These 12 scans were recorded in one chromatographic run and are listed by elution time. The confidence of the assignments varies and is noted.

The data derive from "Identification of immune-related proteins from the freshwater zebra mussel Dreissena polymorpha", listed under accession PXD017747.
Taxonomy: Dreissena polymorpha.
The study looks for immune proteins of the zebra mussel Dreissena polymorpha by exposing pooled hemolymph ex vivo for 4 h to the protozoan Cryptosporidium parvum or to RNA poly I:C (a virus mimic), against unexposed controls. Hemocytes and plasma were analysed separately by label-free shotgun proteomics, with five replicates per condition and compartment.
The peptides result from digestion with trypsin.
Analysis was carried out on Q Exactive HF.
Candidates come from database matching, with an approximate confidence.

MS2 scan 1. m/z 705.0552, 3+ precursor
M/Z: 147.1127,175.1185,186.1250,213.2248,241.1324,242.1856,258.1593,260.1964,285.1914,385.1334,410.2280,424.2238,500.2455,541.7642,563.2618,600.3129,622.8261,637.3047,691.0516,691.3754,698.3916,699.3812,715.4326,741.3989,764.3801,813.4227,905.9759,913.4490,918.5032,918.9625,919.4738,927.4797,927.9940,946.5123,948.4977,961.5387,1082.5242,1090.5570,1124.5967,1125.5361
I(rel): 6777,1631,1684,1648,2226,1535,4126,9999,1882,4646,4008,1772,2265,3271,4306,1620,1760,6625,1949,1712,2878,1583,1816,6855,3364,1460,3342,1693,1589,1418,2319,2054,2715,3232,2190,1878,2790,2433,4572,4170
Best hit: VERDHPLVSGHK(+43.01)GAVLDIK
Probability correct: 80%
Ions assigned: 260.1964: y2, 147.1127: y1, 637.3047: b5, 946.5123: b8, 1090.5570: b10, 500.2455: b4, 927.4797: b17++, 715.4326: y7, 424.2238: b7++, 699.3812: parent-NH3+++, 242.1856: y2-H2O, 813.4227: b15++, 918.9625: b17-NH3++

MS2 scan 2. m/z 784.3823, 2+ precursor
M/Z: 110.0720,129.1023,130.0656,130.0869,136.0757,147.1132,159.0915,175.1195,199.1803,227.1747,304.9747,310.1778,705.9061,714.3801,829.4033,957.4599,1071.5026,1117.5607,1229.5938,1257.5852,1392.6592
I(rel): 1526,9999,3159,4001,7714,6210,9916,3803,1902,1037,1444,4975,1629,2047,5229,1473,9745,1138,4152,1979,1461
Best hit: ILSREDDQNWYK at M+1
Probability correct: 99%
PTMs: none | Residues whose order the peaks leave open: S3-D6
Ions assigned: 129.1023: y1-H2O, 159.0915: imm(W), 1071.5026: b9, 136.0757: imm(Y), 147.1132: y1, 829.4033: b7, 310.1778: y2, 1229.5938: a10, 130.0869: y1-NH3, 714.3801: b6, 1257.5852: b10, 199.1803: a2, 957.4599: b8, 227.1747: b2

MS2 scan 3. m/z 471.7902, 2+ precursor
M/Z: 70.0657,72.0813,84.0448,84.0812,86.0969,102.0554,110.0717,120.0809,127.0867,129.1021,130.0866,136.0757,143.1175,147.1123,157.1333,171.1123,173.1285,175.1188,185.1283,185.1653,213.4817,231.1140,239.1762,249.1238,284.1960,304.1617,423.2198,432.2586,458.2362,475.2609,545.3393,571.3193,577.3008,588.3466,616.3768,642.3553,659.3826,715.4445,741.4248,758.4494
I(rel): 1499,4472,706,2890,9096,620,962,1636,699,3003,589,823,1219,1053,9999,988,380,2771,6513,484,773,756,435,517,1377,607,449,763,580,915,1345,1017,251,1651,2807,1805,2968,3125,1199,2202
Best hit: AIVALK(+43.01)ER
Probability correct: 90%
PTMs: carbamylation on K6 | Residues whose order the peaks leave open: A1-I2
Ions assigned: 157.1333: a2, 86.0969: imm(L/I), 185.1283: b2, 72.0813: imm(V), 659.3826: y5, 175.1188: y1, 758.4494: y6, 642.3553: y5-NH3, 588.3466: y4, 284.1960: b3, 143.1175: int. VA-CO, 741.4248: y6-NH3, 571.3193: y4-NH3, 171.1123: int. VA, 475.2609: y3, 84.0448: imm(E-H2O), 102.0554: imm(E), 304.1617: y2, 458.2362: y3-NH3

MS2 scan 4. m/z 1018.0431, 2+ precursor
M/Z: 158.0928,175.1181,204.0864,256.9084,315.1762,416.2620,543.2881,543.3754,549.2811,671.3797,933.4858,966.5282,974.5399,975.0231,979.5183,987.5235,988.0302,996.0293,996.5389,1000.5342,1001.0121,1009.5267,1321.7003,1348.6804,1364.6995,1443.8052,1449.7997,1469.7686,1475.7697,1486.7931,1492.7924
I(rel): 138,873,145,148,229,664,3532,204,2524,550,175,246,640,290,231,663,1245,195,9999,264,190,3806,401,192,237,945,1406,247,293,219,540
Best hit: TGRLDKPYK(+43.01)GVIDC(+57.02)TLR
Probability correct: 40%
Ions assigned: 1009.5267: parent-NH3++, 543.2881: b5, 549.2811: y4, 175.1181: y1, 671.3797: b6, 1492.7924: y12, 1475.7697: y12-NH3, 1469.7686: b13-NH3, 1364.6995: y11, 315.1762: b3, 1486.7931: b13, 933.4858: y8, 158.0928: y1-NH3

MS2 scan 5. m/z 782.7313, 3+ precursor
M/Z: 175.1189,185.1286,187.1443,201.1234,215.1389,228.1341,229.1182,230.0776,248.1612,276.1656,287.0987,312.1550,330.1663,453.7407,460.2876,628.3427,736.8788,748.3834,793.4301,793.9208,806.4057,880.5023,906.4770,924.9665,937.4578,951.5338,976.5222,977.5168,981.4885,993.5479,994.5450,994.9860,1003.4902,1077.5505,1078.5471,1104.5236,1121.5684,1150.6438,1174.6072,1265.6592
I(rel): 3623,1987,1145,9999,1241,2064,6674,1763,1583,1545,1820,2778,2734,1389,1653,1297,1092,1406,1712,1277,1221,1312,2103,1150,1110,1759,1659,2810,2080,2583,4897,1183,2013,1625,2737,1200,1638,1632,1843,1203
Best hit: unassigned

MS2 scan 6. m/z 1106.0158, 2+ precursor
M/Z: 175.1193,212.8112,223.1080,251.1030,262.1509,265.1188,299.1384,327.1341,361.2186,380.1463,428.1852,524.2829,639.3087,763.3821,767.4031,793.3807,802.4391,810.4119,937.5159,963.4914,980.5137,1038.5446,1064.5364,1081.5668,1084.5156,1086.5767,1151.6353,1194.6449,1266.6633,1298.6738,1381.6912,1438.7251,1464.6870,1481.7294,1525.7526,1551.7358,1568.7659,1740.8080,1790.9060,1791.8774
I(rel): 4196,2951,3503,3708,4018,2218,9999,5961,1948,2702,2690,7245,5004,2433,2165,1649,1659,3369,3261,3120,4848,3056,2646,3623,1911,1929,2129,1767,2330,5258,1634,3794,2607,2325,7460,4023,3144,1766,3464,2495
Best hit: none found

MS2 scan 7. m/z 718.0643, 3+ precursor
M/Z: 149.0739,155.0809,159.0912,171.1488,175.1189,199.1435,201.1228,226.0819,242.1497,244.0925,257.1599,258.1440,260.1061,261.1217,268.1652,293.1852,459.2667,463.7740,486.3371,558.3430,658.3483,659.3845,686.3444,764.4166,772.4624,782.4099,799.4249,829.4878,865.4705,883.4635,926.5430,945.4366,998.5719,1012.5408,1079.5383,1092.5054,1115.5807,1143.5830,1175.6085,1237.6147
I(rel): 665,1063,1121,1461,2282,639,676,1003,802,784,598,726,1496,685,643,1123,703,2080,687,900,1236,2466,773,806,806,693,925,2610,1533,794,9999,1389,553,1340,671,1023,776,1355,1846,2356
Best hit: ASLQK(+43.01)DLIENAPGLTVQGVR
Probability correct: 35%
Ions assigned: 926.5430: y9, 829.4878: y8, 659.3845: y6, 175.1189: y1, 463.7740: y9++, 658.3483: a6, 155.0809: int. PG, 226.0819: int. EN-H2O, 799.4249: b7, 558.3430: y5, 772.4624: y7, 242.1497: int. LQ, 244.0925: int. EN, 686.3444: b6, 459.2667: y4, 782.4099: b7-NH3, 201.1228: int. SL, 268.1652: int. PGL, 257.1599: y2-NH3

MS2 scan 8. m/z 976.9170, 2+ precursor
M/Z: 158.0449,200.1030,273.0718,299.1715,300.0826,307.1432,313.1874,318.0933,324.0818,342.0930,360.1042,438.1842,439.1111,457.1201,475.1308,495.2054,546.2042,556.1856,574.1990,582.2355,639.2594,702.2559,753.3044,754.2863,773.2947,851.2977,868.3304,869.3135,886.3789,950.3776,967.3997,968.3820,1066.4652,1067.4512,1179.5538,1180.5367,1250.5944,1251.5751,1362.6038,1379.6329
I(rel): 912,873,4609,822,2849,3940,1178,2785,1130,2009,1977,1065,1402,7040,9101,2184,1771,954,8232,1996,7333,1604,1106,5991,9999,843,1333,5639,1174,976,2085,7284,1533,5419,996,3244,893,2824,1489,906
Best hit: DDSDFPPIVVDNGSGMC(+57.02)K
Probability correct: 75%
Ions assigned: 639.2594: y6, 307.1432: y2, 300.0826: b3-H2O, 318.0933: b3, 495.2054: y4, 967.3997: y9, 582.2355: y5, 1066.4652: y10, 868.3304: y8, 753.3044: y7, 438.1842: y3, 1179.5538: y11, 950.3776: y9-NH3, 851.2977: y8-NH3

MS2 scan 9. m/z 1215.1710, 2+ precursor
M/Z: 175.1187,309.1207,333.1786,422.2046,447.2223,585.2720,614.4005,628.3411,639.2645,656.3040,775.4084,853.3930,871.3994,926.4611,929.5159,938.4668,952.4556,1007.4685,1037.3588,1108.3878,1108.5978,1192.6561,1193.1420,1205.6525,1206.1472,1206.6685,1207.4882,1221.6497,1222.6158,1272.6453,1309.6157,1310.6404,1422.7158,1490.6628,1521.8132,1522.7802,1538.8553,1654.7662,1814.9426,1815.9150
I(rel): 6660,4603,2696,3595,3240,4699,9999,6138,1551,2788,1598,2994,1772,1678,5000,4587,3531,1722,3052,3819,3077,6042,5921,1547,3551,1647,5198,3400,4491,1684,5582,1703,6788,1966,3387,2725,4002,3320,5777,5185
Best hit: TVQIEYRGPVEVTVQDILGGVR at M+1
Probability correct: 60%
Ions assigned: 614.4005: y6, 175.1187: y1, 1814.9426: b16, 929.5159: y17++, 1538.8553: y15, 1206.1472: parent-NH3++, 1521.8132: y15-NH3, 1272.6453: b11, 1205.6525: parent-H2O++

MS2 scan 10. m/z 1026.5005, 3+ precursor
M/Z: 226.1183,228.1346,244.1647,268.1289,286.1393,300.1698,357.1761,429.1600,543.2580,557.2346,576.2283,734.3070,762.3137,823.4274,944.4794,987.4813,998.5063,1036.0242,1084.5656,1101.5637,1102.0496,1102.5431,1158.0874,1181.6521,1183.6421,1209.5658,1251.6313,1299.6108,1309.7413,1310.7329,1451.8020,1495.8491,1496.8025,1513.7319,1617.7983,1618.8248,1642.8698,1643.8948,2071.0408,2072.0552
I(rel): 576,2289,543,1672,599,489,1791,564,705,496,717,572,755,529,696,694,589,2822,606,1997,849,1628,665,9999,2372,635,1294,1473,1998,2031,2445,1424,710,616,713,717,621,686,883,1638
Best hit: SMPSTAWLMPSDEFWKPDEVLVVSPAR at M+2
Probability correct: 90%
PTMs: none | Residues whose order the peaks leave open: S1-W7, L8-M9, P10-E13, F14-W15, P17-R27
Ions assigned: 1181.6521: y11, 1036.0242: y18++, 1309.7413: y12, 357.1761: int. PSTA, 268.1289: int. PST-H2O, 2072.0552: y18 M+1, 2071.0408: y18, 576.2283: int. PSDEF, 543.2580: int. PSTAW, 1158.0874: y20++, 1642.8698: y14, 286.1393: int. PST, 429.1600: int. PSDE, 557.2346: b6-H2O

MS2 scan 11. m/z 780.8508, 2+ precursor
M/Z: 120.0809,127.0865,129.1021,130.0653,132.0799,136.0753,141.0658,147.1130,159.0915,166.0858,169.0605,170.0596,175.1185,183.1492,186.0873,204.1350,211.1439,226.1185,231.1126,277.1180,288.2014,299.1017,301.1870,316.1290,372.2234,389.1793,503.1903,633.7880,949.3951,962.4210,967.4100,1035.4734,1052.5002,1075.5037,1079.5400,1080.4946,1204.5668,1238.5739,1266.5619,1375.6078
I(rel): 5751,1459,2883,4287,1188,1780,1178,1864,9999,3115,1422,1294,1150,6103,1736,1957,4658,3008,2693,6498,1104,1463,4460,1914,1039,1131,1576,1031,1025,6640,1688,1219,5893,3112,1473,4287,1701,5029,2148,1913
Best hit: not identified

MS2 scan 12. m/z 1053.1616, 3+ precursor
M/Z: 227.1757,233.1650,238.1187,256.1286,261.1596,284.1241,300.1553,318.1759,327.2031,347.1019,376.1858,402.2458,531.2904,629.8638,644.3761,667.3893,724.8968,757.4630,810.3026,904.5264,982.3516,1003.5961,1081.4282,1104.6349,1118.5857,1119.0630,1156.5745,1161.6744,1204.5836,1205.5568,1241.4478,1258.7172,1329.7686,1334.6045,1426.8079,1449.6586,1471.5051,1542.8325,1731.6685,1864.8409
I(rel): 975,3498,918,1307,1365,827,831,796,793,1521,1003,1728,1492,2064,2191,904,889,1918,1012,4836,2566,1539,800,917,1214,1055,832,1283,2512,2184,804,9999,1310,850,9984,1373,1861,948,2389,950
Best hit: FLDDC(+57.02)VGDAVEAAC(+57.02)ADPAPGTVFLLENLR + a sodium ion in place of a proton (+21.982 Da) (site open)
Probability correct: 90%
Ions assigned: 1258.7172: y11, 1426.8079: y13, 904.5264: y7, 233.1650: a2, 1204.5836: y23++, 1731.6685: b16, 644.3761: y5, 629.8638: y11++, 757.4630: y6, 402.2458: y3, 1003.5961: y8, 347.1019: int. C(+57.02)AD, 531.2904: y4, 261.1596: b2, 1329.7686: y12, 256.1286: int. PGT, 1161.6744: y10, 376.1858: b3, 227.1757: int. LL, 238.1187: int. PGT-H2O, 1104.6349: y9, 284.1241: int. ADP